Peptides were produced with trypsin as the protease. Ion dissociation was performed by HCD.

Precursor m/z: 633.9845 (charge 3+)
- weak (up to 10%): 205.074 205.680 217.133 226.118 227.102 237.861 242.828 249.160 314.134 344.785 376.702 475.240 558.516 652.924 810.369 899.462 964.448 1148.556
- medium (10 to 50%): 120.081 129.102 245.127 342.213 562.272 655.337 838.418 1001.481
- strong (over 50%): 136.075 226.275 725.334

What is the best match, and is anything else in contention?
NKVPESPFYLYSWNR, near certain, 99%

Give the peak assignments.
* 725.33 = y5
* 136.08 = imm. Y
* 562.27 = y4
* 838.42 = y6
* 1001.48 = y7
* 655.34 = b6
* 245.13 = internal-PF
* 120.08 = imm. F
* 342.21 = b3
* 376.70 = b7^2+
* 475.24 = y3
* 899.46 = b8
* 226.12 = b2-17
* 1148.56 = y8
* 217.13 = internal-PF-28
* 314.13 = internal-PES
* 227.10 = internal-PE

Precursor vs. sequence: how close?
Calculated m/z 633.9845 implies an error of +0.1 ppm.

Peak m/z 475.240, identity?
That's y3 at m/z 475.240, in other words the last 3 residues (WNR), charge 1+.

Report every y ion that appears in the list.
y3, y4, y5, y6, y7 and y8.